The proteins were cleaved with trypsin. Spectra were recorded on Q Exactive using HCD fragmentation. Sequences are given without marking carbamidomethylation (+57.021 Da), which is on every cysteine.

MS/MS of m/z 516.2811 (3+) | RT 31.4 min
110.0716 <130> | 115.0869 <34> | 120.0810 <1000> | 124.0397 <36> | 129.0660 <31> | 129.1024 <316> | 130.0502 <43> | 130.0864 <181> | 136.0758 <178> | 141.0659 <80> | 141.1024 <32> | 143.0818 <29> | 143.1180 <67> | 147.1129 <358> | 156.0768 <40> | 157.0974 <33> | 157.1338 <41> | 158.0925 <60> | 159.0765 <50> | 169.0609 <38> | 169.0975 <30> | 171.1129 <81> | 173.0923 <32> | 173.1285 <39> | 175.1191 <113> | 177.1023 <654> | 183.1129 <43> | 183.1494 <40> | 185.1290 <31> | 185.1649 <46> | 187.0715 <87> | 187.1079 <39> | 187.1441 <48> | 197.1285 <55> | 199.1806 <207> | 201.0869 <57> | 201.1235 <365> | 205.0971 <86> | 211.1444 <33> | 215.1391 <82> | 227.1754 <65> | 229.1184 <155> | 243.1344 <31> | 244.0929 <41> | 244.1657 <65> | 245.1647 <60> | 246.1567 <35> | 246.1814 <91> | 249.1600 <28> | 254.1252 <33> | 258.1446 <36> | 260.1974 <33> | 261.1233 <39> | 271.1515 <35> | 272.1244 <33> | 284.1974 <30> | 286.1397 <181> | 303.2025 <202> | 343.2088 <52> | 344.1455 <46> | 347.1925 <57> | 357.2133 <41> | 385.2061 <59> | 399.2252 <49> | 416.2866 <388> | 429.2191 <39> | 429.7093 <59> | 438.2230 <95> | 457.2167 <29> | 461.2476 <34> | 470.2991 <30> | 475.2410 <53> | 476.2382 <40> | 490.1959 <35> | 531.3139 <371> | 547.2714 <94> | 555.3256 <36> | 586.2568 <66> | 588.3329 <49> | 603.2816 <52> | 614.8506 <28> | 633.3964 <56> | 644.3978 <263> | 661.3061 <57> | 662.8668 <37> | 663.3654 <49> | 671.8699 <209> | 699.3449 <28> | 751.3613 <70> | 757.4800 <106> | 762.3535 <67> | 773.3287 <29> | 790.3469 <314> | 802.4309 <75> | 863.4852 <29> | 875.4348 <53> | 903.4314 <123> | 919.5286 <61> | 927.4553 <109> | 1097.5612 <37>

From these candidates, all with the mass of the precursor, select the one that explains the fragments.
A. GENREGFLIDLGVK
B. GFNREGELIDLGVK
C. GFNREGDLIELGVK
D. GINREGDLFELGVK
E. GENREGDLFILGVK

GFNREGELIDLGVK, candidate B.

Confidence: 0.99
Fragment ions:
m/z 120.08: imm. F
m/z 177.10: a2
m/z 416.29: y4
m/z 531.31: y5
m/z 147.11: y1
m/z 129.10: y1-18
m/z 790.35: b7
m/z 644.40: y6
m/z 671.87: y12^2
m/z 199.18: int(LI-28)
m/z 303.20: y3
m/z 130.09: y1-17
m/z 286.14: int(DLG)
m/z 229.12: b4-18^2
m/z 903.43: b8
m/z 757.48: y7
m/z 246.18: y2
m/z 187.07: int(EG)
m/z 205.10: b2
m/z 215.14: int(EL-28)
m/z 171.11: int(LG)
m/z 762.35: a7
m/z 143.12: int(LG-28)
m/z 227.18: int(LI)
m/z 385.21: int(DLGV)
m/z 661.31: b6
m/z 875.43: a8
m/z 475.24: b4
m/z 159.08: int(EG-28)
m/z 663.37: y12-18^2 isotope
m/z 399.23: int(IDLG)
m/z 169.06: int(EG-18)
m/z 662.87: y12-18^2
m/z 271.15: int(NR)
m/z 157.10: int(GV)
m/z 243.13: int(EL)
m/z 457.22: int(NREG)
m/z 773.33: b7-17
m/z 614.85: y11^2